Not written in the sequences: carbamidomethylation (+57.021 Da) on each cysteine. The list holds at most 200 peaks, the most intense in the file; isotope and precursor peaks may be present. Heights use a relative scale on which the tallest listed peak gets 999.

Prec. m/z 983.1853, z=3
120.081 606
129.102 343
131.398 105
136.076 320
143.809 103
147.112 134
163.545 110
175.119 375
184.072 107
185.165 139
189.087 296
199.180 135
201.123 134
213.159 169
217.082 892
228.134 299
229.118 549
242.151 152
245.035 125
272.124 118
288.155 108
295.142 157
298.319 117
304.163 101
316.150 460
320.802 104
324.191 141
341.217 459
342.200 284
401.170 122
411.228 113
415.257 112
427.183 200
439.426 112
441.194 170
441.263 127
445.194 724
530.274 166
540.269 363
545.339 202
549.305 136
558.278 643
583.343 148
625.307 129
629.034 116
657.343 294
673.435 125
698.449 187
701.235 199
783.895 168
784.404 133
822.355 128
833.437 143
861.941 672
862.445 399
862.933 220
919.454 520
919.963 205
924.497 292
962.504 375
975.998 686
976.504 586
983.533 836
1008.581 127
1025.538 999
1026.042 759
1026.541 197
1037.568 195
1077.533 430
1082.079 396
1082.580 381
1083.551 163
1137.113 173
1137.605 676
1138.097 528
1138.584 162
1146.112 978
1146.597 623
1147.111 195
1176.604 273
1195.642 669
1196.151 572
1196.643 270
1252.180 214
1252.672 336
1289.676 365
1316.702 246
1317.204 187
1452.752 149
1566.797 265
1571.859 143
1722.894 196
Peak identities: y_1 (175.119), y_2 (304.163), y_4 (545.339), y_5 (673.435), y_7 (962.504), y_8 (1077.533), y_9 (1176.604), y_10 (1289.676), y_11 (1452.752), y_12 (1566.797), y_12++ (783.895), y_13++ (833.437), y_14 (1722.894), y_14++ (861.941), y_15++ (919.454), y_16++ (975.998), y_17++ (1025.538), y_18++ (1082.079), y_19++ (1146.112), y_20++ (1195.642), y_21++ (1252.180), y_22++ (1316.702), b_2 (217.082), b_3 (316.150), b_4 (445.194), b_5 (558.278), b_6 (657.343), y_8-H2O++ (530.274), y_19-H2O++ (1137.113), y_19-NH3++ (1137.605), b_4-H2O (427.183), b_5-H2O (540.269), a_2 (189.087), a_3 (288.155), internal-LV-CO (185.165), internal-EV-CO (201.123), internal-LV (213.159), internal-VQ (228.134), internal-EV (229.118), internal-QI (242.151), internal-DGV (272.124), internal-VEL-H2O (324.191), internal-LVQ (341.217), internal-VEL (342.200), Imm-Y (136.076), y_12++ isotope (784.404), y_14++ isotope (862.445), y_15++ isotope (919.963), y_16++ isotope (976.504), y_17++ isotope (1026.042), y_17++ 2nd isotope (1026.541), y_18++ isotope (1082.580), y_19-NH3++ isotope (1138.097), y_20++ isotope (1196.151), y_20++ 2nd isotope (1196.643), y_21++ isotope (1252.672), y_22++ isotope (1317.204)
Hits:
1. SEVELVQIVIDGVNYLVDCEKKLER [almost certain, 99%]
Molecular formula: C129H215N33O43S
Theoretical neutral mass: 2946.5372 Da
Error: -1.1 ppm
Explained intensity: 75%
Cleavages seen: 21 of 24
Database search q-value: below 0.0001

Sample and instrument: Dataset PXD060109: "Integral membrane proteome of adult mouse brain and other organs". Species of origin: Mus musculus. Peptides were generated by digestion with trypsin.